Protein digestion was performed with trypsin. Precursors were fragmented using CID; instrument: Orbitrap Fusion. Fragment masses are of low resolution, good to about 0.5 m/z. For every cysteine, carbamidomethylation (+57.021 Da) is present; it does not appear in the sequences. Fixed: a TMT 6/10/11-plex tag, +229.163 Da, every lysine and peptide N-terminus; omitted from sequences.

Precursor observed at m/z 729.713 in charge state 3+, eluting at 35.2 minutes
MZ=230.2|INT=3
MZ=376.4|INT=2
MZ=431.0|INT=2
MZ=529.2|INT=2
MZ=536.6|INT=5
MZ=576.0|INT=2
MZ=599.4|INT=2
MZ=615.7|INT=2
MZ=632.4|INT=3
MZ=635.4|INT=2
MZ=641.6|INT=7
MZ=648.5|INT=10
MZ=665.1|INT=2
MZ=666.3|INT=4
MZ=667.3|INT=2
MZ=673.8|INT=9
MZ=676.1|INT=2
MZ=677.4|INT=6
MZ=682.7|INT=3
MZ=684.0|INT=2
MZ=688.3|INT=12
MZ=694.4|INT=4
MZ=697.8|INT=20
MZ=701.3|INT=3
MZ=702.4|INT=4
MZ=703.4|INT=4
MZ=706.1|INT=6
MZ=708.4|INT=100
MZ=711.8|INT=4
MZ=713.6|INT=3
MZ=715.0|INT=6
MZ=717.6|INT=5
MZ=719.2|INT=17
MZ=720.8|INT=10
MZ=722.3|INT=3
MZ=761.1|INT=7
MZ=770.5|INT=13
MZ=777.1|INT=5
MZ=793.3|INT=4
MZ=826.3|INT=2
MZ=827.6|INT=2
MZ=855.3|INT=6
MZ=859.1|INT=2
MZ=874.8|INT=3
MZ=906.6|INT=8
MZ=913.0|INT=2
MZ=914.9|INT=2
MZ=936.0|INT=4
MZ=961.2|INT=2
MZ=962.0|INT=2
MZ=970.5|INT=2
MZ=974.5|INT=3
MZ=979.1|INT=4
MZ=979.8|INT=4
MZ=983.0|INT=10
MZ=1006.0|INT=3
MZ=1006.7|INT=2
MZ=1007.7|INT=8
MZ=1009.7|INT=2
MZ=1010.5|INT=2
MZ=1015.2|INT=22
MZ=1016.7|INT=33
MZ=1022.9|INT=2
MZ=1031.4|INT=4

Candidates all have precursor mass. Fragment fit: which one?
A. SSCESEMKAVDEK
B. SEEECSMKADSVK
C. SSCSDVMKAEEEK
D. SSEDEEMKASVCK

SSEDEEMKASVCK, candidate D. Totals of matched b and y ions: 4 for A, 5 for B, 6 for C and 16 for D.

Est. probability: 99%
Assignments:
y2: 536.6
y6++: 576.0
y7++: 641.6
y8++: 706.1
y9++: 770.5
y12++: 936.0
b4: 648.5
b10++: 777.1
b8++ or y8-NH3++: 697.8
b6 or b12++: 906.6